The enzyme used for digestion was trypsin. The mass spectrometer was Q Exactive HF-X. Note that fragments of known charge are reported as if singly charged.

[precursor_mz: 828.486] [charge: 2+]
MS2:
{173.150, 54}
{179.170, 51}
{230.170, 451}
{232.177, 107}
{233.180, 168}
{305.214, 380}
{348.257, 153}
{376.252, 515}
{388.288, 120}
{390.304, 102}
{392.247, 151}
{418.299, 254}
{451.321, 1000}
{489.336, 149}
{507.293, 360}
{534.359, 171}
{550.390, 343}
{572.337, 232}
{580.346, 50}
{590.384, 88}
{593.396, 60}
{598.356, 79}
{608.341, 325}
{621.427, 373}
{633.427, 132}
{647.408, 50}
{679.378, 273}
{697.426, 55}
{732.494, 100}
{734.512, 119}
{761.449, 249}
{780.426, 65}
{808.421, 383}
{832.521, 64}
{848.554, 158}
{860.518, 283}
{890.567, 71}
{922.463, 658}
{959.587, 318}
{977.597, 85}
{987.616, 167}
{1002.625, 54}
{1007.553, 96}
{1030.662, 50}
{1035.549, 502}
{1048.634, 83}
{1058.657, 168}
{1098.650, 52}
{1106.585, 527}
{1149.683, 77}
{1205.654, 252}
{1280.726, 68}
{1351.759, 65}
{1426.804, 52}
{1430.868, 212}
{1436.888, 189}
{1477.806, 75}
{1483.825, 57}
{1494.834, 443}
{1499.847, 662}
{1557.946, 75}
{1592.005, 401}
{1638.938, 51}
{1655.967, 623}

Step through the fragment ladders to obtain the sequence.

Neutral precursor mass: 1654.957 Da, from m/z 828.486 at charge 2+.

y ladder, starting at 19.018 for water plus a proton, read from the C-terminus:
y1 451.321: +432.303 = K(+304.21)
y2 550.390: +99.069 = V
y3 621.427: +71.037 = A
y4 734.512: +113.085 = L/I
y5 848.554: +114.042 = N
y6 977.597: +129.043 = E
y7 1048.634: +71.037 = A
y8 1149.683: +101.049 = T
y9 1280.726: +131.043 = M
From the last y ion to the whole peptide (MH+): 375.24 = A with the terminal +304.21

The b ladder begins at 1.007 (a proton) and is read from the N-terminus:
b1 376.252: +375.245 = A with the terminal +304.21
b2 507.293: +131.041 = M
b3 608.341: +101.048 = T
b4 679.378: +71.037 = A
b5 808.421: +129.043 = E
b6 922.463: +114.042 = N
b7 1035.549: +113.086 = L/I
b8 1106.585: +71.036 = A
b9 1205.654: +99.069 = V
Between the last b ion and the whole peptide (MH+ - H2O): 432.30 = K(+304.21)

Match: [TMTpro]-AMTAENLAVK[TMTpro], calculated mass 1654.957 Da. The steps do not tell L from I, so the letters chosen there are not shown by the ladders.

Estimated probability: 99%
Fragment annotation: 451.32 y1, 550.39 y2, 621.43 y3, 734.51 y4, 848.55 y5, 977.60 y6, 1048.63 y7, 1149.68 y8, 1280.73 y9, 376.25 b1, 507.29 b2, 608.34 b3, 679.38 b4, 808.42 b5, 922.46 b6, 1035.55 b7, 1106.59 b8, 1205.65 b9, 959.59 y6-H2O, 348.26 a1, 580.35 a3, 780.43 a5, 1007.55 a7, 1655.97 p, 305.21 tag ion